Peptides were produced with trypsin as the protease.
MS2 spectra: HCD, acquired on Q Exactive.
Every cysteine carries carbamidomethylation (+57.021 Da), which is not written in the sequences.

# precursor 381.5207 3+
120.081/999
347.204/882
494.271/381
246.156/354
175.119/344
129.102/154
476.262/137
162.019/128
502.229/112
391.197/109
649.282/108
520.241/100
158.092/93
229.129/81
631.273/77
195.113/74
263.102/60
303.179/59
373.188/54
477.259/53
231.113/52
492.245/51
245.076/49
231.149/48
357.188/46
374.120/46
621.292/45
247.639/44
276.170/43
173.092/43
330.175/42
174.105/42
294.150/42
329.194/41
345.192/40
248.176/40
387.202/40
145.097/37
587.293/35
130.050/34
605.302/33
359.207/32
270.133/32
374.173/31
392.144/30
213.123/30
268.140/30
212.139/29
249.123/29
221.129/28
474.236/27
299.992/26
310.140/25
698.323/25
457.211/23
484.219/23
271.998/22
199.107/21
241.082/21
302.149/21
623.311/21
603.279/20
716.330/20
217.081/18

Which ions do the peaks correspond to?
120.081 [F immonium], 145.097 [int. TA-28], 158.092 [y1-17], 173.092 [int. TA], 174.105 [y3^2], 175.119 [y1], 217.081 [int. DE-28], 221.129 [int. FT-28], 229.129 [y2-17], 231.113 [int. FT-18], 245.076 [int. DE], 246.156 [y2], 247.639 [y4^2], 248.176 [a2], 249.123 [int. FT], 263.102 [int. FD], 276.170 [b2], 329.194 [y3-18], 330.175 [y3-17], 347.204 [y3], 373.188 [b3-18], 374.120 [int. DEE], 374.173 [b3-17], 391.197 [b3], 392.144 [int. FDE], 476.262 [y4-18], 492.245 [a4], 494.271 [y4], 502.229 [b4-18], 520.241 [b4], 605.302 [y5-18], 621.292 [a5], 623.311 [y5], 631.273 [b5-18], 649.282 [b5]

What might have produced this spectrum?
- KFDEEFTAR, probability 0.99

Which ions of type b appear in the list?
b2, b3, b4 and b5.

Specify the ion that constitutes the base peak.
The signal at m/z 120.081 corresponds to F immonium, namely the immonium ion of phenylalanine.